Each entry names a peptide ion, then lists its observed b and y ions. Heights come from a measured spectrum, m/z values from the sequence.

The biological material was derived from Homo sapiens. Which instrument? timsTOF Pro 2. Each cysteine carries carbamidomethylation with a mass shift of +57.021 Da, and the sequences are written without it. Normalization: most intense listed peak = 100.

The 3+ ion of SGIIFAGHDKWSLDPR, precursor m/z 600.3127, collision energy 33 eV
[258.14, 22] = b3;[272.17, 100] = y2;[371.23, 29] = b4;[577.29, 29] = y9++;
[587.31, 26] = y5;[605.80, 33] = y10++;[641.32, 83] = y11++;[650.33, 22] = b12++;
[714.85, 28] = y12++;[764.38, 25] = b14++;[771.40, 38] = y13++;[773.39, 26] = y6;
[901.49, 9] = y7;[1016.52, 21] = y8

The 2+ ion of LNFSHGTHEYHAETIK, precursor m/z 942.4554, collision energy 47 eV
[361.24, 98] = y3;[375.20, 43] = b3;[490.29, 70] = y4;[561.32, 100] = y5;
[599.29, 72] = b5;[656.32, 49] = b6;[698.38, 30] = y6;[757.36, 45] = b7;
[861.45, 95] = y7;[894.42, 42] = b8;[990.49, 34] = y8;[1023.46, 18] = b9;
[1127.55, 9] = y9;[1186.53, 61] = b10;[1228.60, 22] = y10;[1285.62, 66] = y11;
[1323.59, 61] = b11;[1394.62, 42] = b12;[1422.68, 53] = y12;[1624.71, 53] = b14

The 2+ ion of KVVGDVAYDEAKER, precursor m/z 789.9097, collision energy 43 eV
[327.24, 25] = b3;[432.26, 48] = y3;[499.29, 25] = b5;[503.29, 39] = y4;
[598.36, 48] = b6;[632.34, 28] = y5;[669.39, 54] = b7;[747.36, 31] = y6;
[832.46, 50] = b8;[910.43, 100] = y7;[947.48, 39] = b9;[981.46, 33] = y8;
[1080.53, 20] = y9;[1195.56, 46] = y10;[1252.58, 31] = y11;[1275.66, 30] = b12;
[1351.65, 58] = y12;[1450.72, 41] = y13